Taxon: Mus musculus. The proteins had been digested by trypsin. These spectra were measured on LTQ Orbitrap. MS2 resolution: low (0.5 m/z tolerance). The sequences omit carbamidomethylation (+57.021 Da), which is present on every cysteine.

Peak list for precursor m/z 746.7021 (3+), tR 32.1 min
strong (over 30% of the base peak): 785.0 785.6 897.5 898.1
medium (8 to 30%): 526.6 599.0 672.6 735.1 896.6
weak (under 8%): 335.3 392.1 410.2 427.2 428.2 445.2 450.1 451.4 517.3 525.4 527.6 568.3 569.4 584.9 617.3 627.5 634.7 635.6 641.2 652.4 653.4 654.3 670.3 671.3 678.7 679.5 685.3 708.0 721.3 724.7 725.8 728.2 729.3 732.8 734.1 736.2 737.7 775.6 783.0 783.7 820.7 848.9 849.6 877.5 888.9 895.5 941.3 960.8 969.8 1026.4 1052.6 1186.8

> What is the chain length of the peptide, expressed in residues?
26 residues.

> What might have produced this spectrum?
GENGSPGAPGAPGHPGPPGPVGPSGK[Label:13C(6)]
Assignment confidence: almost certain

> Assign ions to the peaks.
897.5 (y21 2+), 785.0 (y18 2+), 672.6 (y15 2+), 599.0 (b7 or y21 3+), 526.6 (y12 2+), 969.8 (y23 2+), 670.3 (b8), 941.3 (y22 2+), 428.2 (b5-NH3), 445.2 (b5), 848.9 (y20 2+), 820.7 (y19 2+), 895.5 (b11), 427.2 (b5-H2O), 671.3 (b8 iso1), 1052.6 (y12)

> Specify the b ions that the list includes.
b5, b8 and b11.

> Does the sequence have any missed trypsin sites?
No, none.

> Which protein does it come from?
Collagen alpha-1(III) chain (Col3a1, P08121), residues 1034 to 1059.